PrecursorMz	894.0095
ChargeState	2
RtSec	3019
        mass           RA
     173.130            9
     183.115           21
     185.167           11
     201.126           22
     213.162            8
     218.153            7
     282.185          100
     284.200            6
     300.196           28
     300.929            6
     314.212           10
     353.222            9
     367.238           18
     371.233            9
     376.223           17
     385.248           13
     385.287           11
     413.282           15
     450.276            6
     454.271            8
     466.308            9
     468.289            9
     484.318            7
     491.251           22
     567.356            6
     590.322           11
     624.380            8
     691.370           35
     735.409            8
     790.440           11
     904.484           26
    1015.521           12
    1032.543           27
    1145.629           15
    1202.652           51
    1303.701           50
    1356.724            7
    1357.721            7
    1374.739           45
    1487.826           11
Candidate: VTVIATGLQNVTVDSAAK - 0.99
Elemental formula: C77H135N21O27; Explained intensity: 91%; Cleavages seen: 14 of 17; Measured neutral mass: 1786.004 Da
Fragment ions:
| m/z | ion |
|---|---|
| 173.130 | a2 |
| 183.115 | b2-H2O |
| 185.167 | int. VI-CO |
| 201.126 | b2 |
| 213.162 | int. VI |
| 218.153 | y2 |
| 282.185 | b3-H2O |
| 284.200 | int. VIA |
| 300.196 | b3 |
| 314.212 | int. TVI |
| 376.223 | y4 |
| 385.248 | int. TVIA |
| 385.287 | a4 |
| 413.282 | b4 |
| 466.308 | b5-H2O |
| 484.318 | b5 |
| 491.251 | y5 |
| 567.356 | b6-H2O |
| 590.322 | y6 |
| 624.380 | b7-H2O |
| 691.370 | y7 |
| 735.409 | y15-H2O^2 |
| 790.440 | y8 |
| 904.484 | y9 |
| 1015.521 | y10-NH3 |
| 1032.543 | y10 |
| 1145.629 | y11 |
| 1202.652 | y12 |
| 1303.701 | y13 |
| 1356.724 | y14-H2O |
| 1357.721 | y14-NH3 |
| 1374.739 | y14 |
| 1487.826 | y15 |

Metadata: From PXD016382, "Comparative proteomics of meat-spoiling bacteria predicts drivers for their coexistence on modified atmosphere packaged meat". Sample conditions: material: bacterial cells; medium: meat simulation medium; time: exponential growth phase. Enzyme used for proteolysis: trypsin. Which instrument and fragmentation? Q Exactive HF-X and HCD.